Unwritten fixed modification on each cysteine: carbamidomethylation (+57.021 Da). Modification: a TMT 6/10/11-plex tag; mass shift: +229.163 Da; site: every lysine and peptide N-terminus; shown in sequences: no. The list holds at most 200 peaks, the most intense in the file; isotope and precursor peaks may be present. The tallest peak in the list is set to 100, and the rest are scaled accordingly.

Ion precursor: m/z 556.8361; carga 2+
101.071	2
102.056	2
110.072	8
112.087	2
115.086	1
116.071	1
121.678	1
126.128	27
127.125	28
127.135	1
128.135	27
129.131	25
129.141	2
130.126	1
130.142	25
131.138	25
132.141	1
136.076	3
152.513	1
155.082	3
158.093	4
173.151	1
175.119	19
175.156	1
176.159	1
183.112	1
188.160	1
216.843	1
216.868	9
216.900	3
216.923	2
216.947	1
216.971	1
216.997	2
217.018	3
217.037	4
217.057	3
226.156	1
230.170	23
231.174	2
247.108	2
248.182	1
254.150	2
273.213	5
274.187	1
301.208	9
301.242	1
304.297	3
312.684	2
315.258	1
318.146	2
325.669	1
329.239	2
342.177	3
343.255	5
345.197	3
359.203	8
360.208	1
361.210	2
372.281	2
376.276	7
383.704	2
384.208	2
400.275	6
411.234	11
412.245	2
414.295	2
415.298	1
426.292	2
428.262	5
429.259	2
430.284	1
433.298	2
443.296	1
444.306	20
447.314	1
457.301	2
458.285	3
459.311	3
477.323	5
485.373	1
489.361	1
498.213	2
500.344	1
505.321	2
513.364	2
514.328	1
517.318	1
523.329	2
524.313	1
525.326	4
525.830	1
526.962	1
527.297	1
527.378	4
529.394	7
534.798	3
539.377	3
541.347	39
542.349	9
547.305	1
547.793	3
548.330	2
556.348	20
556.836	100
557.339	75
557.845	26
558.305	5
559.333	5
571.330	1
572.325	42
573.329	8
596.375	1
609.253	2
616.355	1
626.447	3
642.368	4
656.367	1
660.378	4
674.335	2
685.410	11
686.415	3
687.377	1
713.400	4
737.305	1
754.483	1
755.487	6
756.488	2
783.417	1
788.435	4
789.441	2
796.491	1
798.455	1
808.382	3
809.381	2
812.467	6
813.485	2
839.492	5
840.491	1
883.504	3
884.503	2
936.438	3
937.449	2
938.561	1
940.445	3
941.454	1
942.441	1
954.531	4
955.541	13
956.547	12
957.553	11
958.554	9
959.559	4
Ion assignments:
556.84 → precursor 2+
557.34 → precursor 2+ isotope
572.33 → b4
541.35 → y5
127.13 → reporter ion
128.14 → reporter ion
126.13 → reporter ion
557.85 → precursor 2+ 2nd isotope
129.13 → reporter ion
130.14 → reporter ion
131.14 → reporter ion
230.17 → whole tag
175.12 → y1
411.23 → y4-NH3
685.41 → b5
301.21 → b1
542.35 → y5 isotope
573.33 → b4 isotope
400.28 → b2
812.47 → y8
428.26 → y4
839.49 → b7
273.21 → a1
713.40 → y7
158.09 → y1-NH3
686.42 → b5 isotope
231.17 → whole tag isotope
254.15 → int(GPV)
112.09 → Imm-R-NH3
548.33 → precursor-NH3 2+
372.28 → a2
129.14 → reporter ion
524.31 → y5-NH3
938.56 → b8
132.14 → reporter ion isotope
274.19 → y2
840.49 → b7 isotope
127.14 → reporter ion
Proposed peptide: AVDGIGPVR
Conf.: tentative
Next best: AVGDGIPVR (speculative)

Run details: The sample derives from Rattus norvegicus. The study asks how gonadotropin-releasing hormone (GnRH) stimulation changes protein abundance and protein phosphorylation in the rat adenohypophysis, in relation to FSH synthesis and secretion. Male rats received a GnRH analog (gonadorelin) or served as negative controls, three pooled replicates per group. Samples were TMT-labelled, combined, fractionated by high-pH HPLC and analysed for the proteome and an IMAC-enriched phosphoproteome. Sample details: material: adenohypophysis; multiplexed conditions: negative control and GnRH (gonadorelin) treated. Enzyme used for proteolysis: trypsin. Instrument used: Q Exactive HF. Fragmentation used: HCD.